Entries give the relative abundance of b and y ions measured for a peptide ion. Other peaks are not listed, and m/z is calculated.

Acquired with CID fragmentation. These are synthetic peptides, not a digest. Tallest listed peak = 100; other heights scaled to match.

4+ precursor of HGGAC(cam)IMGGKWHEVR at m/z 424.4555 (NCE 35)
    pk 162.0768 1 "b4++"
    pk 175.1190 3 "y1"
    pk 195.0876 1 "b2"
    pk 202.1186 1 "y3++"
    pk 242.0921 7 "b5++"
    pk 242.7943 4 "y5+++"
    pk 252.1091 1 "b3"
    pk 274.1874 4 "y2"
    pk 298.6341 6 "b6++"
    pk 304.4997 1 "y7+++"
    pk 323.1462 8 "b4"
    pk 323.5069 8 "y8+++"
    pk 363.6877 6 "y5++"
    pk 364.1544 6 "b7++"
    pk 367.1870 24 "y9+++"
    pk 392.6651 11 "b8++"
    pk 403.2299 11 "y3"
    pk 404.8817 11 "y10+++"
    pk 427.7352 1 "y6++"
    pk 431.5307 1 "b12+++"
    pk 456.2459 6 "y7++"
    pk 458.2253 2 "y11+++"
    pk 483.1769 27 "b5"
    pk 484.7567 100 "y8++"
    pk 485.2233 100 "b10++"
    pk 507.5677 4 "b14+++"
    pk 519.9186 4 "y14+++"
    pk 540.2889 4 "y4"
    pk 550.2769 80 "y9++"
    pk 578.2629 1 "b11++"
    pk 596.2609 27 "b6"
    pk 606.8190 15 "y10++"
    pk 711.3137 1 "b13++"
    pk 722.3528 1 "y12++"
    pk 726.3682 2 "y5"
    pk 727.3015 1 "b7"
    pk 750.8636 1 "y13++"
    pk 760.8479 1 "b14++"
    pk 779.3743 1 "y14++"
    pk 784.3229 1 "b8"
    pk 841.3444 1 "b9"
    pk 968.5061 1 "y8"
    pk 969.4393 1 "b10"

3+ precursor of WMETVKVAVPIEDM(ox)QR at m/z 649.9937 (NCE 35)
    pk 283.1236 1 "y4++"
    pk 303.1775 1 "y2"
    pk 318.1271 4 "b2"
    pk 388.1940 1 "b6++"
    pk 404.1869 1 "y6++"
    pk 447.1697 3 "b3"
    pk 450.2129 4 "y3"
    pk 452.7133 100 "y7++"
    pk 473.2468 3 "b8++"
    pk 502.2475 14 "y8++"
    pk 522.7809 7 "b9++"
    pk 548.2173 3 "b4"
    pk 565.2399 10 "y4"
    pk 571.3074 5 "b10++"
    pk 587.3002 3 "y10++"
    pk 627.8494 9 "b11++"
    pk 651.3477 1 "y11++"
    pk 692.3707 4 "b12++"
    pk 694.2825 23 "y5"
    pk 700.8820 2 "y12++"
    pk 751.4058 9 "y13++"
    pk 775.3807 2 "b6"
    pk 807.3665 11 "y6"
    pk 815.9271 40 "y14++"
    pk 823.4019 3 "b14++"
    pk 874.4492 3 "b7"
    pk 881.4473 6 "y15++"
    pk 887.4312 3 "b15++"
    pk 904.4193 50 "y7"
    pk 945.4863 7 "b8"
    pk 1003.4877 2 "y8"
    pk 1044.5547 53 "b9"
    pk 1074.5248 1 "y9"
    pk 1141.6074 1 "b10"
    pk 1173.5933 1 "y10"
    pk 1254.6915 1 "b11"
    pk 1383.7341 1 "b12"

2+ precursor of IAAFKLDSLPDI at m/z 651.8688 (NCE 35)
    pk 185.1284 1 "b2"
    pk 247.1288 2 "y2"
    pk 256.1656 2 "b3"
    pk 344.1816 61 "y3"
    pk 380.2236 1 "b7++"
    pk 403.2340 2 "b4"
    pk 457.2657 5 "y4"
    pk 480.2816 1 "b9++"
    pk 524.2897 1 "y9++"
    pk 528.8080 2 "b10++"
    pk 531.3289 2 "b5"
    pk 544.2977 3 "y5"
    pk 559.8082 5 "y10++"
    pk 586.3215 18 "b11++"
    pk 595.3268 2 "y11++"
    pk 644.4130 2 "b6"
    pk 659.3246 1 "y6"
    pk 759.4399 8 "b7"
    pk 772.4087 3 "y7"
    pk 846.4720 6 "b8"
    pk 900.5037 6 "y8"
    pk 959.5560 100 "b9"
    pk 1047.5721 5 "y9"
    pk 1056.6088 1 "b10"
    pk 1118.6093 11 "y10"
    pk 1171.6357 2 "b11"
    pk 1189.6464 2 "y11"